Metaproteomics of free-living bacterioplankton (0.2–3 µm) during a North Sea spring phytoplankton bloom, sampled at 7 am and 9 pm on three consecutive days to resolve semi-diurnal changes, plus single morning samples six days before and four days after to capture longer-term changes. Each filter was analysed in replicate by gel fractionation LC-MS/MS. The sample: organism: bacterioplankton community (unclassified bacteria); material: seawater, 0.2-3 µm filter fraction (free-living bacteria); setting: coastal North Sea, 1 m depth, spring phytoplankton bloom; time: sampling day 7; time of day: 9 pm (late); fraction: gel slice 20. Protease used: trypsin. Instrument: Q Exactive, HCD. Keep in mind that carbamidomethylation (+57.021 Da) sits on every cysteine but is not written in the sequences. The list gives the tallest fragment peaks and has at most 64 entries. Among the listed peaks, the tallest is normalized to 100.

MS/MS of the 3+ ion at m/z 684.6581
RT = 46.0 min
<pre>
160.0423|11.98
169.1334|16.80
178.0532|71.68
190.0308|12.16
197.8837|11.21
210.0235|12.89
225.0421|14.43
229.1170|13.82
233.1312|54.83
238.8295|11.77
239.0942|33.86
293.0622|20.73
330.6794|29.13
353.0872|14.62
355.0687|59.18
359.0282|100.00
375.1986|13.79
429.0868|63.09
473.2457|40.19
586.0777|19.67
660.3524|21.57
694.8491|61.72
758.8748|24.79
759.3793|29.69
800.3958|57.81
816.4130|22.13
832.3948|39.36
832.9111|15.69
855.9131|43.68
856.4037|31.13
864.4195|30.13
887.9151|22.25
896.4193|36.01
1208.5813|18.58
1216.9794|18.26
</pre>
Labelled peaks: [(660.3524, "y6"), (330.6794, "y6^2"), (473.2457, "y9^2 +VAD"), (694.8491, "y13^2"), (758.8748, "y14^2 +Q"), (832.3948, "y15^2 +M[Oxidation]"), (896.4193, "y16^2 +Q"), (800.3958, "y15-CH4SO^2"), (864.4195, "y16-CH4SO^2"), (887.9151, "y16-NH3^2"), (233.1312, "a2"), (759.3793, "y14^2 13C")]
Candidate peptides:
  M[Oxidation]IQM[Oxidation]QTNLDVADNSGARR [0.90]
PTMs: oxidation on M1 and oxidation on M4
Elemental formula: C80H138N28O31S2
Precursor mass error: +0.0 ppm
Share of listed intensity explained: 41%
Bond coverage: 6 of 17